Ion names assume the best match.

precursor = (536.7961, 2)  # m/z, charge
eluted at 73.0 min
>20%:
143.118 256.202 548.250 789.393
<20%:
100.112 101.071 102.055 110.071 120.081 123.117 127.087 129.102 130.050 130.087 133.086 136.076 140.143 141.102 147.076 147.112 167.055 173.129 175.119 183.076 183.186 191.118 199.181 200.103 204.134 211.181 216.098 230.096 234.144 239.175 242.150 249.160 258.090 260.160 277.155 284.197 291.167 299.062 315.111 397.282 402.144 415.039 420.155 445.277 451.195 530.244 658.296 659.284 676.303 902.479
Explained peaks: 101.071 = imm Q | 129.102 = y1-H2O | 130.087 = y1-NH3 | 143.118 = a1 | 147.112 = y1 | 230.096 = internal PC[Carbamidomethyl]-CO | 234.144 = y2 | 242.150 = internal LQ | 256.202 = a2 | 258.090 = internal PC[Carbamidomethyl] | 284.197 = b2 | 291.167 = y3 | 315.111 = internal PC[Carbamidomethyl]G | 397.282 = b3 | 402.144 = internal PC[Carbamidomethyl]GS | 451.195 = y4 | 530.244 = y5-H2O | 548.250 = y5 | 658.296 = y6-H2O | 659.284 = y6-NH3 | 676.303 = y6 | 789.393 = y7 | 902.479 = y8
Candidates, best first:
- [Carbamidomethyl]-IILQPC[Carbamidomethyl]GSK | 0.90
Modified residues: carbamidomethylation on the N-terminus and carbamidomethylation on C6
Elemental formula: C46H81N13O14S
Calculated mass: 1071.5747 Da
Matched intensity: 77%
Backbone bonds with an ion: 8 of 8
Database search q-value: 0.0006
Species: Homo sapiens
Measured neutral mass: 1071.578 Da

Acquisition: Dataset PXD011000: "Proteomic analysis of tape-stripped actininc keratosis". The sample derives from Homo sapiens. Proteins were digested with trypsin. The instrument in this experiment was Q Exactive; ions were fragmented by HCD.